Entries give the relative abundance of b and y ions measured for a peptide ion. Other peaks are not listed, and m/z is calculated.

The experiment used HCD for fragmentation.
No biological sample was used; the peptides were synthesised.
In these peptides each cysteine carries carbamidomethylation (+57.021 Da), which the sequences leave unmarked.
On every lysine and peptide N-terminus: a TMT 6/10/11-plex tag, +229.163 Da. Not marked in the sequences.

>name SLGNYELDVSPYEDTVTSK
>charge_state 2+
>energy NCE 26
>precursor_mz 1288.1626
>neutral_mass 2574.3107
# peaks
317.202:18 [b1],376.276:27 [y1],430.286:20 [b2],463.308:29 [y2],487.308:11 [b3]
564.355:46 [y3],601.351:23 [b4],663.424:11 [y4],764.472:51 [y5],879.498:19 [y6]
893.457:49 [b6],1006.541:32 [b7],1008.541:11 [y7],1121.568:100 [b8],1171.604:5 [y8]
1220.636:56 [b9],1268.657:69 [y9],1307.668:52 [b10],1355.689:62 [y10],1404.721:1 [b11]
1454.758:43 [y11],1567.784:3 [b12],1569.785:18 [y12],1682.869:10 [y13],1696.827:4 [b13]
1811.911:17 [y14],1912.901:2 [b15],1974.974:3 [y15]

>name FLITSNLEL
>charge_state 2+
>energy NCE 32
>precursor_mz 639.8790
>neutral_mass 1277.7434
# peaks
132.102:8 [y1],261.145:6 [y2],490.323:23 [b2],603.407:55 [b3],704.454:32 [b4]
791.486:20 [b5],905.529:100 [b6],1018.613:23 [b7],1147.656:7 [b8]

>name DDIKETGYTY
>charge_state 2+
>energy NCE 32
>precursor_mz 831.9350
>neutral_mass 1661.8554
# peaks
182.081:10 [y1],283.129:14 [y2],345.197:30 [b1],460.224:96 [b2],530.308:56 [b5++]
573.308:20 [b3],580.832:36 [b6++],609.343:85 [b7++],690.874:100 [b8++],741.398:71 [b9++]
930.566:6 [b4],1059.609:8 [b5],1090.562:22 [y7],1160.656:4 [b6],1203.646:36 [y8]
1217.678:10 [b7],1318.673:22 [y9]

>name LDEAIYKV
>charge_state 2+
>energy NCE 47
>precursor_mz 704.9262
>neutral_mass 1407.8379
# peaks
343.254:35 [b1],458.281:100 [b2],475.344:25 [y2],587.324:91 [b3],638.407:22 [y3]
658.361:82 [b4],751.492:6 [y4],771.445:23 [b5],822.529:4 [y5],934.508:6 [b6]
951.571:4 [y6],1066.598:2 [y7]

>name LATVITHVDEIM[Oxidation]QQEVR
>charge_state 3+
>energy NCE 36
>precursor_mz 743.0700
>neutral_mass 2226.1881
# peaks
175.119:26 [y1],274.187:23 [y2],343.254:13 [b1],403.230:6 [y3],414.291:11 [b2]
483.303:44 [b7++],515.339:35 [b3],531.289:6 [y4],532.837:15 [b8++],590.350:40 [b9++]
614.407:77 [b4],654.872:38 [b10++],659.347:15 [y5],711.414:11 [b11++],727.492:69 [b5]
750.859:2 [y12++],784.931:4 [b12++],806.383:11 [y6],807.401:3 [y13++],828.539:100 [b6]
919.467:8 [y7],965.598:3 [b7],977.511:2 [b15++],1027.046:4 [b16++],1048.509:11 [y8]
1163.536:34 [y9],1179.693:2 [b9],1262.604:17 [y10],1500.711:2 [y12]

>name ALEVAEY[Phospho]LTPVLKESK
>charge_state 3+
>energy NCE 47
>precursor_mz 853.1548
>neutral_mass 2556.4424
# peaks
301.207:66 [b1],376.276:29 [y1],414.291:44 [b2],463.308:20 [y2],543.334:100 [b3]
592.350:20 [y3],629.910:14 [y7++],642.402:58 [b4],713.440:36 [b5],842.482:48 [b6]
949.608:8 [y4],1062.692:6 [y5],1085.512:11 [b7],1258.813:9 [y7]

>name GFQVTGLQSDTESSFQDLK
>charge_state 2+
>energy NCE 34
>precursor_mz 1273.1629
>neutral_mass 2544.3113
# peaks
287.192:7 [b1],376.276:36 [y1],434.260:14 [b2],489.360:100 [y2],562.319:36 [b3]
604.387:21 [y3],661.387:43 [b4],732.445:14 [y4],762.435:21 [b5],819.456:21 [b6]
879.514:7 [y5],932.540:21 [b7],1053.578:21 [y7],1060.599:21 [b8],1262.658:21 [b10]
1283.668:21 [y9],1485.727:21 [y11],1492.748:7 [b12],1783.891:7 [y14]

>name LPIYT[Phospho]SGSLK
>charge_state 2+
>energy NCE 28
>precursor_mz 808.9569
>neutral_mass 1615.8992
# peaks
343.254:100 [b1],376.276:14 [y1],440.307:2 [b2],489.360:5 [y2],553.391:10 [b3]
576.392:4 [y3],633.413:8 [y4],637.833:12 [y9++],716.454:9 [b4],720.445:25 [y5]
901.459:1 [y6],1064.523:2 [y7],1274.660:16 [y9]

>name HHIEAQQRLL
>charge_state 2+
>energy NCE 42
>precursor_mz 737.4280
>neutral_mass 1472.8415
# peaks
367.229:100 [b1],409.230:20 [b5++],504.288:71 [b2],529.346:14 [y4],615.339:12 [b8++]
617.372:16 [b3],728.441:60 [y6],746.415:26 [b4],817.452:12 [b5],857.484:60 [y7]
945.510:18 [b6],970.568:55 [y8],1107.627:63 [y9]

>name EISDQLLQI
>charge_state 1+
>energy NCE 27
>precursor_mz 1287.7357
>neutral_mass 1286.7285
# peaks
260.160:1 [y2],359.213:11 [b1],472.297:19 [b2],559.329:11 [b3],674.356:64 [b4]
802.414:48 [b5],915.498:84 [b6],929.530:2 [y8],1028.583:100 [b7],1156.641:79 [b8]

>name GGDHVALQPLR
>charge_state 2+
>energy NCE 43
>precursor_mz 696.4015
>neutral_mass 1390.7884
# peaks
175.119:43 [y1],287.192:7 [b1],288.203:2 [y2],344.213:7 [b2],348.187:40 [b5++]
383.706:55 [b6++],385.256:28 [y3],440.248:7 [b7++],459.240:100 [b3],504.277:3 [b8++]
513.314:5 [y4],596.299:72 [b4],626.398:6 [y5],695.367:26 [b5],697.436:16 [y6]
766.405:28 [b6],796.504:9 [y7],879.489:9 [b7],933.563:49 [y8],1007.547:5 [b8]
1105.611:2 [y10]